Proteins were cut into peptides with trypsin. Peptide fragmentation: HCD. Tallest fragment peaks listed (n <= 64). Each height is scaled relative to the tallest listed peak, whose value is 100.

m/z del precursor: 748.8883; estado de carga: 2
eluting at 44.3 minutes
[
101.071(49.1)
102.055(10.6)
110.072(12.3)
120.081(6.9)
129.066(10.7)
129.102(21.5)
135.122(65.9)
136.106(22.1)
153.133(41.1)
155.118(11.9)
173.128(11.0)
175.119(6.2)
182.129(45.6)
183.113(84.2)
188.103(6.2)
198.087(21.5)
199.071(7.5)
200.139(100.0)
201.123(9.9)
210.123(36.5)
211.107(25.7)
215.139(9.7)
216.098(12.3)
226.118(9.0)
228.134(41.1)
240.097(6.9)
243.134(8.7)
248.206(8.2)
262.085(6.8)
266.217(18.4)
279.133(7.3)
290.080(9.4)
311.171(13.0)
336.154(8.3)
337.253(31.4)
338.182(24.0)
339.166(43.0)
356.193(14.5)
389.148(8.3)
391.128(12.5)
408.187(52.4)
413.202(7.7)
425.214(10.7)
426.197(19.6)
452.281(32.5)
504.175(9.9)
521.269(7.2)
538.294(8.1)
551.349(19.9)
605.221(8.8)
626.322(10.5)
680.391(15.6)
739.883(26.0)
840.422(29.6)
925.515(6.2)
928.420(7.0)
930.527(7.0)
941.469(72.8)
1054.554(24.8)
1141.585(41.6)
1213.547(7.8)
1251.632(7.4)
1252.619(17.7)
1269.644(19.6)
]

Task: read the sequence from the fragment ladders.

For the precursor at m/z 748.8883 in charge state 2+, the neutral mass is 1495.762 Da.

y series | from C-terminus | start H2O + H+ (19.018):
y1 153.133: +134.115 = K(+6.02)
y2 266.217: +113.084 = L/I
y3 337.253: +71.036 = A
y4 452.281: +115.028 = D
y5 551.349: +99.068 = V
y6 680.391: +129.042 = E
y7 840.422: +160.031 = C(+57.02)
y8 941.469: +101.047 = T
y9 1054.554: +113.085 = L/I
y10 1141.585: +87.031 = S
y11 1269.644: +128.059 = Q
Mass difference, last y ion to MH+: 227.13 = a gap that may be A + R, or L/I + N, or Q + V (this step gives no order)

With a proton (1.007) as the starting point, the b ladder from the N-terminus reads:
b2 228.134: +227.127 = a gap that may be A + R, or L/I + N, or Q + V (this step gives no order)
b3 356.193: +128.059 = Q

Sequence with mass gaps: [gap 227.127]QSLTC(cam)EVDALK(+6). Read L as L or I.

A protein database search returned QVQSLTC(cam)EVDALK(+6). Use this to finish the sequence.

The gap of 227.127 is QV, calculated 227.127.
Whole peptide: calculated 1495.765 Da, measured 1495.762.

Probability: 0.99
Fragment matches:
ion	m/z
a1	101.071
imm(E)	102.055
y1-H2O	135.122
y1-NH3	136.106
y1	153.133
SL-CO internal	173.128
SL-H2O internal	183.113
QS-CO internal	188.103
QS-H2O internal	198.087
a2	200.139
SL internal	201.123
b2-H2O	210.123
b2-NH3	211.107
LT internal	215.139
QS internal	216.098
b2	228.134
y2-H2O	248.206
TC(cam) internal	262.085
y2	266.217
C(cam)E internal	290.080
y3	337.253
b3-H2O	338.182
b3-NH3	339.166
b3	356.193
C(cam)EV internal	389.148
TC(cam)E internal	391.128
b4-H2O	425.214
b4-NH3	426.197
y4	452.281
C(cam)EVD internal	504.175
b5-H2O	538.294
y5	551.349
y11-H2O^2	626.322
y6	680.391
precursor-H2O^2	739.883
y7	840.422
b8-H2O	928.420
y8	941.469
y9	1054.554
y10	1141.585
b11-H2O	1213.547
y11-H2O	1251.632
y11-NH3	1252.619
y11	1269.644